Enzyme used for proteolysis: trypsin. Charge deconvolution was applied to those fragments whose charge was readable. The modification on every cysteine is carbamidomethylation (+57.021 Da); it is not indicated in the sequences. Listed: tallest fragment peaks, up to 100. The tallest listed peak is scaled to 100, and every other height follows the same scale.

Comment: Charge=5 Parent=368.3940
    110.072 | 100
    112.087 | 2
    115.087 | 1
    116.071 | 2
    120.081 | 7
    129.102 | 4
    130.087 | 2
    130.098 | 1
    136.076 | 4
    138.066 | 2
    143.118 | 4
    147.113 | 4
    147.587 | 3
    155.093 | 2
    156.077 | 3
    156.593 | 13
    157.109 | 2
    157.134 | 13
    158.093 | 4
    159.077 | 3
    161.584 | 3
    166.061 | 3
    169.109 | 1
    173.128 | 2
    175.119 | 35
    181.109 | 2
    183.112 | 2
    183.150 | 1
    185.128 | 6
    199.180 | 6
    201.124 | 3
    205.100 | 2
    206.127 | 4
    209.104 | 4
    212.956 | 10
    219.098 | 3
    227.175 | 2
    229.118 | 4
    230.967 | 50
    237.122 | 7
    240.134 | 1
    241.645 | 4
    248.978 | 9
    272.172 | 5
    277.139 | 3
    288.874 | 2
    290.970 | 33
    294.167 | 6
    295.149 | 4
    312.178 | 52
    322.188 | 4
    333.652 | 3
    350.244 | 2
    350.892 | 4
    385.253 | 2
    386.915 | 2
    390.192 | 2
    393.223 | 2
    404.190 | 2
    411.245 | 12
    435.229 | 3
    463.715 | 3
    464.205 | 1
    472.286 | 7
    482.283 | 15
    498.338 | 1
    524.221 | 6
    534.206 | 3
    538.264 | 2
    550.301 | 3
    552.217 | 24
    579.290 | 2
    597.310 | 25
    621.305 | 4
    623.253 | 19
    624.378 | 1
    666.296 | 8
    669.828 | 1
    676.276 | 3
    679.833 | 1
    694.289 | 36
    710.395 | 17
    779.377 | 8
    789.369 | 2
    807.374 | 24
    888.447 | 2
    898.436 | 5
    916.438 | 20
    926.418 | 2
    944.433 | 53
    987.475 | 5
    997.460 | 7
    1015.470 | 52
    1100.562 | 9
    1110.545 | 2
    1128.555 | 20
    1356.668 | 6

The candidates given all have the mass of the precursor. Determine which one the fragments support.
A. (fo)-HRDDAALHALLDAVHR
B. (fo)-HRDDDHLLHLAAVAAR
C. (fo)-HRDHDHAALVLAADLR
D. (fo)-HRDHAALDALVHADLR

A, which is (fo)-HRDDAALHALLDAVHR. Matched b and y fragment ions: 21 for A, 5 for B, 4 for C and 9 for D.

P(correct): 90%
Annotated peaks: {"immonium H": 110.072, "immonium R-NH3": 112.087, "a1": 138.066, "y2^2+": 156.593, "y1-H2O": 157.109, "AL-CO internal": 157.134, "y1-NH3": 158.093, "b2^2+": 161.584, "b1": 166.061, "y1": 175.119, "HA-CO internal": 181.109, "AL internal": 185.128, "LL-CO internal": 199.180, "LD-CO internal": 201.124, "y3^2+": 206.127, "HA internal": 209.104, "b3^2+": 219.098, "LL internal": 227.175, "LD internal": 229.118, "y4^2+": 241.645, "a2": 294.167, "y2-NH3": 295.149, "y2": 312.178, "ALH internal": 322.188, "AALH internal": 393.223, "b7^2+": 404.190, "y3": 411.245, "b8-H2O^2+": 463.715, "b8-NH3^2+": 464.205, "y4": 482.283, "a4": 524.221, "b4-H2O": 534.206, "b4": 552.217, "y5": 597.310, "b5": 623.253, "a6": 666.296, "b12-H2O^2+": 669.828, "b6-H2O": 676.276, "b6": 694.289, "y6": 710.395, "a7": 779.377, "b7-H2O": 789.369, "b7": 807.374, "a8": 916.438, "b8-H2O": 926.418, "b8": 944.433, "a9": 987.475, "b9-H2O": 997.460, "b9": 1015.470, "a10": 1100.562, "b10-H2O": 1110.545, "b10": 1128.555, "b12": 1356.668}